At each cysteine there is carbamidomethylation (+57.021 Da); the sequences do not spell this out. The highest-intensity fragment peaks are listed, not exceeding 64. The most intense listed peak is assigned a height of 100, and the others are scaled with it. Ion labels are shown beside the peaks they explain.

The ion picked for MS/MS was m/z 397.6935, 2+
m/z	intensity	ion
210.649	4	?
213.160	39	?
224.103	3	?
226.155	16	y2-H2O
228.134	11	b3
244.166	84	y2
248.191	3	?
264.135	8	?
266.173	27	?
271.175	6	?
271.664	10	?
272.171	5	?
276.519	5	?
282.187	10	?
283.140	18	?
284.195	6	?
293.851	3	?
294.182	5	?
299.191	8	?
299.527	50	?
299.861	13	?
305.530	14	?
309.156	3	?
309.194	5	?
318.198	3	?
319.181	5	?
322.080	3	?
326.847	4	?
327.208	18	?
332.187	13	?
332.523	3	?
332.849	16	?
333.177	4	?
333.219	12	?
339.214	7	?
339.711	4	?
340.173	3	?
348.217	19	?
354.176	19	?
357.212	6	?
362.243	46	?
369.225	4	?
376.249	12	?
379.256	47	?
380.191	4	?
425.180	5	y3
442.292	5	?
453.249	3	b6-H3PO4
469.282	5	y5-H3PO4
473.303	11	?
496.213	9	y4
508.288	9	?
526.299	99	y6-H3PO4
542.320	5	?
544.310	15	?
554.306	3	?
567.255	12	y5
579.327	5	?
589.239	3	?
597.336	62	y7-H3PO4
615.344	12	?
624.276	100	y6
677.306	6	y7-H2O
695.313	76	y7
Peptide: VAGAAT[Phospho]PK (99%)
Mods: phosphorylation on T6 | Molecular formula: C31H56N9O13P | Calculated monoisotopic mass: 793.3735 Da | Bond coverage: 6 of 7 | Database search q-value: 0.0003 | Protein match: Histone H1.3 (H1-3, P16402) | Protein positions: 142-149 | Protein's organism: Homo sapiens | Neutral mass: 793.372 Da

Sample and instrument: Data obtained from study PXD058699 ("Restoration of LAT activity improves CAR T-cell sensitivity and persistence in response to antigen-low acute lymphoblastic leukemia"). The sample comes from Homo sapiens. The sample: strain: Jurkat (CD22BBz CAR clone) co-incubated with NALM6; material: cells; time: 15 min co-incubation; extract: phosphopeptides (TiO2 and Fe-NTA enrichment); fraction: high pH fraction 5. Protein digestion was performed with trypsin. Instrument and fragmentation method: Q Exactive HF-X, HCD.